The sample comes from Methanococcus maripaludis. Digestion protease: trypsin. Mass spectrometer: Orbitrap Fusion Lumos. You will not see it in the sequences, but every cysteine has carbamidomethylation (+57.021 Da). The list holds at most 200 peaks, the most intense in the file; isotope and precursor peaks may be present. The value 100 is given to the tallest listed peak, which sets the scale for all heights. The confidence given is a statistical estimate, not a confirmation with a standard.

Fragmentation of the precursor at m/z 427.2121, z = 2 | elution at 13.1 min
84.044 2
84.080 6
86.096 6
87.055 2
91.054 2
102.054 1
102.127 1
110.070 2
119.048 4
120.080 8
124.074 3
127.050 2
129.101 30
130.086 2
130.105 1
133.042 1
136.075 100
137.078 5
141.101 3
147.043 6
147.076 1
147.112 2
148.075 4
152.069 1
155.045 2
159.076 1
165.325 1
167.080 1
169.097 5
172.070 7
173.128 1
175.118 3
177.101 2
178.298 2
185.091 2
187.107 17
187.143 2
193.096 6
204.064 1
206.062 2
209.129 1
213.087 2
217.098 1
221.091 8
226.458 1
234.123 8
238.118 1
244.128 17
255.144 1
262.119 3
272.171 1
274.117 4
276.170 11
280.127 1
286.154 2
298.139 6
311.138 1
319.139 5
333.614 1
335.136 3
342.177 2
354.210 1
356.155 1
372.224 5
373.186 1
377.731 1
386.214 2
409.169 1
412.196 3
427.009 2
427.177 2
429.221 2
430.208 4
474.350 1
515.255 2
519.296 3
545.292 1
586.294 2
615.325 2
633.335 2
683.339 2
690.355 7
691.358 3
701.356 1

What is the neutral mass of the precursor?
Mass (neutral) 852.410 Da, computed as (m/z − 1.00728) × 2.

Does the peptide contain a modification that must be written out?
The answer is no.

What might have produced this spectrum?
YGNFKPAG
Chance of being right: 99%
Also possible: n/a

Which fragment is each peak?
- 136.075: Y immonium
- 244.128: y3
- 276.170: FK internal
- 120.080: F immonium
- 221.091: b2
- 234.123: NF-CO internal
- 690.355: y7
- 172.070: GN internal
- 193.096: a2
- 84.080: K-NH3 immonium
- 137.078: Y immonium iso1
- 372.224: y4
- 169.097: PA internal
- 319.139: GNF internal
- 335.136: b3
- 262.119: NF internal
- 141.101: PA-CO internal
- 691.358: y7 iso1
- 519.296: y5
- 633.335: y6
- 87.055: N immonium
- 354.210: y4-H2O
- 147.076: y2

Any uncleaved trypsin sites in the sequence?
The peptide contains none.